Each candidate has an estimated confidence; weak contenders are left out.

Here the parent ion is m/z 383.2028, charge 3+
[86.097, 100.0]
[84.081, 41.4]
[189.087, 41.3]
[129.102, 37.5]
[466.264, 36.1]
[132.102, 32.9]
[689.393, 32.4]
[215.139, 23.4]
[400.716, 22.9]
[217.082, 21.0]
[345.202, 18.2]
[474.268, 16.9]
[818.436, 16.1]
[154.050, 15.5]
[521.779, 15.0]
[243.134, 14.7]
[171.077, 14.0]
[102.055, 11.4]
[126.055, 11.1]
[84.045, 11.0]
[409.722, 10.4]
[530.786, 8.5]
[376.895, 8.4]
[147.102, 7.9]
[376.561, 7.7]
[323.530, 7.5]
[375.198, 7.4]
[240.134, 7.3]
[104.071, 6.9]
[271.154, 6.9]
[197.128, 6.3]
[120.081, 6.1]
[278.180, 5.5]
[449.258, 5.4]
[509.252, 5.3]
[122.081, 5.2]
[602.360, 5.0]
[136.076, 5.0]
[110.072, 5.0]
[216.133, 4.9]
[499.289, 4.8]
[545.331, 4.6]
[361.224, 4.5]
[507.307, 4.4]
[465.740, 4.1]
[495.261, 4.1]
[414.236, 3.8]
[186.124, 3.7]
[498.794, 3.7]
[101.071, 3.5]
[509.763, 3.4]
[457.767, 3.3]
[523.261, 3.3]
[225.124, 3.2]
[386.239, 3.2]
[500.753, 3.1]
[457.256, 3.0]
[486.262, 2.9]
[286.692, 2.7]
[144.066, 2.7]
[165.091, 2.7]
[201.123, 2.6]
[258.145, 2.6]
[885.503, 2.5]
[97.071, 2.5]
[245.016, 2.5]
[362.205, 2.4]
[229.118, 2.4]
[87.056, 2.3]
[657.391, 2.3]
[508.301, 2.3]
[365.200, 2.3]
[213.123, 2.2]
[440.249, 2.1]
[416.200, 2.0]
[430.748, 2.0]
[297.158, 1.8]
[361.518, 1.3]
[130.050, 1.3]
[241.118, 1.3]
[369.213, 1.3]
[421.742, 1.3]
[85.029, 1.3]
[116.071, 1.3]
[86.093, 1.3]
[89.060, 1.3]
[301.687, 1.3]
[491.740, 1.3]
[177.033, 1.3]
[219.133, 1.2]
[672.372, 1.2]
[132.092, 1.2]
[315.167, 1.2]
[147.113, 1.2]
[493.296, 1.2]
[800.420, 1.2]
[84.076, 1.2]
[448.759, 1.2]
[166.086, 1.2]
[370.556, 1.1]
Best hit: SEIESKVREA (confidence 99%)
Molecular formula: C47H82N14O19; Matched intensity: 58%; Backbone bonds with an ion: 7 of 9; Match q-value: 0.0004; Organism: Homo sapiens; Neutral mass: 1146.587 Da
Ions assigned:
immonium E-18	84.045
immonium K-17	84.081
immonium L/I	86.097
immonium E	102.055
a2	189.087
internal-EI-28	215.139
internal-SK	216.133
b2	217.082
internal-EI-18	225.124
internal-EI	243.134
y5^2	301.687
y6^2	345.202
y3	375.198
y7-18^2	400.716
y7^2	409.722
y8-18^2	457.256
y8^2	466.264
y4	474.268
y9-18^2	521.779
y9^2	530.786
y5	602.360
y6-17	672.372
y6	689.393
y7-18	800.420
y7	818.436

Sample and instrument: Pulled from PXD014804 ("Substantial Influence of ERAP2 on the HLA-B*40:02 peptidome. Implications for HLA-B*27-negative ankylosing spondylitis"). Species of origin: Homo sapiens. Experimental condition: strain: HMy2.C1R transfected with HLA-B*40:02; material: B lymphoblastoid cells; extract: HLA class I-bound peptides (W6/32 immunoaffinity, acid elution). The peptides were measured without protease digestion. Instrument: Q Exactive (fragmentation by HCD).